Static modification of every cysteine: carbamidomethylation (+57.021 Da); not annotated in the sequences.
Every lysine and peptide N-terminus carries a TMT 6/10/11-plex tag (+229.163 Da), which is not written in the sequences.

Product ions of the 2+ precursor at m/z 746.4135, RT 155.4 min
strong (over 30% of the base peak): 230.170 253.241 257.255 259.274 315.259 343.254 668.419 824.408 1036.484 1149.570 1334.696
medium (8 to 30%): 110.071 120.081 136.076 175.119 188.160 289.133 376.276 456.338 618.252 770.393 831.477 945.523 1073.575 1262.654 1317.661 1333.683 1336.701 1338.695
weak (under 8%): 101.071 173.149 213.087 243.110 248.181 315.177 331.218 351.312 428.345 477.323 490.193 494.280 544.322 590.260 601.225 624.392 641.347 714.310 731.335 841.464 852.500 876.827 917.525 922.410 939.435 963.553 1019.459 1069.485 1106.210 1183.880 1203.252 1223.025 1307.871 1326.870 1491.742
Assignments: 175.119 is y1 +R, 824.408 is y6, 939.435 is y7 +D, 1036.484 is y8 +P, 1149.570 is y9 +L, 343.254 is b1 +I, 456.338 is b2 +L, 668.419 is b4 +PD, 831.477 is b5 +Y, 945.523 is b6 +N, 1073.575 is b7 +Q, 289.133 is y2-17, 922.410 is y7-17, 1019.459 is y8-17, 315.259 is a1, 428.345 is a2, 917.525 is a6, 490.193 is int PDYN, 618.252 is int PDYNQ, 731.335 is int PDYNQL, 101.071 is Q immonium, 136.076 is Y immonium, 230.170 is tag ion
Candidate peptides:
  ILPDYNQLMR: 99%
Mods: only the fixed ones | Elemental formula: C64[13C]4H111N16[15N]O18S | Bond coverage: 8 of 9 | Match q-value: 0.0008 | From protein: SAM domain-containing protein (MGAL_10B024937, A0A8B6DPV0) | Protein positions: 4-13 | Species: Mytilus galloprovincialis | Stretches of unproven order: L8-M9

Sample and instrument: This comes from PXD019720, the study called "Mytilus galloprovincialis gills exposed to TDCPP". Source organism: Mytilus galloprovincialis. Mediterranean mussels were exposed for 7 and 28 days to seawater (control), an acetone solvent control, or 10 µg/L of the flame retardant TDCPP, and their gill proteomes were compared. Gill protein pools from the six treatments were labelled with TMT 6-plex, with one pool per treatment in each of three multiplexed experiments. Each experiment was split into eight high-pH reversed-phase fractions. Experimental condition: run type: fraction series; material: gills; mixed conditions: control, solvent control (acetone) and TDCPP 10 µg/L at 7 and 28 days; extract: high pH reversed-phase peptide fraction; fraction: fraction 6. The proteins had been digested by trypsin. Analysis was carried out on LTQ Orbitrap Elite.